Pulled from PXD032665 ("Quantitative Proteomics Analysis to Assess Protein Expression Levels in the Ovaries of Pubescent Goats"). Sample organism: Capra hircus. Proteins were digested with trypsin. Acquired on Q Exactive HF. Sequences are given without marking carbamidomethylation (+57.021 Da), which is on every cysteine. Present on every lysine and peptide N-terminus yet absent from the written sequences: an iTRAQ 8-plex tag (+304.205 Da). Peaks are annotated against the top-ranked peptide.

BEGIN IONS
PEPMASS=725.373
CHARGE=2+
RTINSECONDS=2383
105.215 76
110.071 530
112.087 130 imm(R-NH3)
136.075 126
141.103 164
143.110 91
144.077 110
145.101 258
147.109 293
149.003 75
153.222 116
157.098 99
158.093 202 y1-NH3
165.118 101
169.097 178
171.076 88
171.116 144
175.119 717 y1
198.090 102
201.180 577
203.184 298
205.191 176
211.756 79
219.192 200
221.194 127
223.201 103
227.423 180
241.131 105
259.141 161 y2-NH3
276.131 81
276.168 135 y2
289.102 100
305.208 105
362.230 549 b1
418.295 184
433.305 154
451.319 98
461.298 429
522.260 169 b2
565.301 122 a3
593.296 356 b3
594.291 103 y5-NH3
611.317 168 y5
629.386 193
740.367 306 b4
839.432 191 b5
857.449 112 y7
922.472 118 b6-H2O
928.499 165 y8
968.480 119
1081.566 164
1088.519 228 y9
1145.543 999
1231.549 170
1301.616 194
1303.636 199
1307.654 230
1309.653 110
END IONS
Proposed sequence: GCAFVTFSTR, almost certain
Elemental formula: C57[13C]7H100N17[15N]O18S | Calculated mass: 1448.7389 Da | Matched intensity: 33% | Observed mass: 1448.731 Da | Residues the ladder does not order: T6-S8